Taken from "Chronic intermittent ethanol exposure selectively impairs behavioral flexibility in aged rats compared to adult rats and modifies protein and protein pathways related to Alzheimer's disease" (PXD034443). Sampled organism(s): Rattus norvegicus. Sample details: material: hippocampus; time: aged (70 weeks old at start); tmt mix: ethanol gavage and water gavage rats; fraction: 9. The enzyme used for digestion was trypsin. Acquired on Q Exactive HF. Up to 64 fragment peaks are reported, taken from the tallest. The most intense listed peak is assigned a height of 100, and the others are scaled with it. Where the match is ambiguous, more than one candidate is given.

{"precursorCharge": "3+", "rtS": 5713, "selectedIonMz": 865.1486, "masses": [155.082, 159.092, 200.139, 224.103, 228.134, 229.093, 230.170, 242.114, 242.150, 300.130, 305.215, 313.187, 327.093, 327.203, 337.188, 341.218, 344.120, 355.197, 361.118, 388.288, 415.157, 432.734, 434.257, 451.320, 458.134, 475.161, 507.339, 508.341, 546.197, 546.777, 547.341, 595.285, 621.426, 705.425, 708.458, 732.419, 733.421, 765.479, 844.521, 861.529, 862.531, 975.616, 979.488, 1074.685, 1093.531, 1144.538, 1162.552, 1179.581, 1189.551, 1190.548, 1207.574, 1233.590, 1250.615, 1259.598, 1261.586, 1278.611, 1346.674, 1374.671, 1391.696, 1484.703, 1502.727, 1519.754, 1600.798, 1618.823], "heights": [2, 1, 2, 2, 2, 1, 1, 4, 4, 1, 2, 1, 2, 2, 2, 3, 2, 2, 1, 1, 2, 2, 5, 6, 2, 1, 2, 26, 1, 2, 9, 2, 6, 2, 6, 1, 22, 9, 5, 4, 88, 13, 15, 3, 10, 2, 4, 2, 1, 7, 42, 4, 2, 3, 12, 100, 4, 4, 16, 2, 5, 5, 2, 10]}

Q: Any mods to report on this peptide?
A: Yes, this peptide carries a TMTpro tag on the N-terminus and a TMTpro tag on K18.

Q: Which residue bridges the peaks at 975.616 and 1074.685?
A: A difference of 99.069 is observed; it matches valine (V), residue mass 99.068.

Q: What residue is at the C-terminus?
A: K = lysine.

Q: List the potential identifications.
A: (tmtpro)-ELWMDNNALQVLPGSIGK(tmtpro)
Probability: 99%

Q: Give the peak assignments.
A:
1278.611  b(8)
862.531  y(6)
1207.574  b(7)
508.341  y(2)
733.421  b(3)
1391.696  b(9)
979.488  b(5)
975.616  y(7)
1261.586  b(8)-NH3
1093.531  b(6)
1618.823  b(11)
547.341  b(2)
765.479  y(5)
1190.548  b(7)-NH3
621.426  y(3)
451.320  y(1)
708.458  y(4)
1502.727  b(10)-NH3
434.257  b(1)
844.521  y(6)-H2O
1519.754  b(10)
1374.671  b(9)-NH3
242.150  int LQ
242.114  int PGS
1074.685  y(8)
341.218  int LQV
155.082  int PG
224.103  int PGS-H2O
228.134  int QV
200.139  int QV-CO
1179.581  a(7)
344.120  int DNN
1600.798  b(11)-H2O
1250.615  a(8)
305.215  tag ion
705.425  a(3)
355.197  int LPGS
415.157  int DNNA
229.093  int NN
475.161  int MDNN
159.092  imm W
300.130  int NNA
361.118  int MDN
313.187  int ALQ